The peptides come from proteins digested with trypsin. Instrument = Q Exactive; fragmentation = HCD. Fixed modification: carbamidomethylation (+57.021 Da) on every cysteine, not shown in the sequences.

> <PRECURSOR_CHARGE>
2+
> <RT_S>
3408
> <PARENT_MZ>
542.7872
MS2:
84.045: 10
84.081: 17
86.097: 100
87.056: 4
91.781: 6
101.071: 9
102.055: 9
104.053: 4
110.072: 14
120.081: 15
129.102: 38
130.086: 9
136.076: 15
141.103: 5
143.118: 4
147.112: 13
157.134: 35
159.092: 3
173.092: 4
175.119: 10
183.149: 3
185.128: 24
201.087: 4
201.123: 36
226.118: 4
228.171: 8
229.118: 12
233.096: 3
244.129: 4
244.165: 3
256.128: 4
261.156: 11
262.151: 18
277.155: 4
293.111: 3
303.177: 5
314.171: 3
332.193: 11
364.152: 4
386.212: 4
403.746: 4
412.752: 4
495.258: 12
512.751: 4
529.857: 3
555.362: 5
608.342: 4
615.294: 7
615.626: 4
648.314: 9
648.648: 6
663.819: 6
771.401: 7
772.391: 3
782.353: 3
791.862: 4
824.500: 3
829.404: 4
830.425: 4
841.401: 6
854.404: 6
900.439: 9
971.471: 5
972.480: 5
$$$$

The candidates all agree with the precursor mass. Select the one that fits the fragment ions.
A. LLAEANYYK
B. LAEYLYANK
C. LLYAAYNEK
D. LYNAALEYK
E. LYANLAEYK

B
b and y ions matched: 2 for A, 11 for B, 2 for C, 3 for D and 3 for E.

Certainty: firm
Peaks accounted for: imm E-H2O (84.045), imm K-NH3 (84.081), imm L/I (86.097), imm N (87.056), imm E (102.055), y1-H2O (129.102), y1-NH3 (130.086), imm Y (136.076), y1 (147.112), a2 (157.134), int. AE-CO (173.092), b2 (185.128), int. AE (201.087), y2-NH3 (244.129), y2 (261.156), int. YL (277.155), int. EY (293.111), b3 (314.171), y3 (332.193), int. AEY (364.152), y6++ (386.212), y4 (495.258), y5 (608.342), y6 (771.401), y7 (900.439), y8 (971.471), y8 isotope (972.480)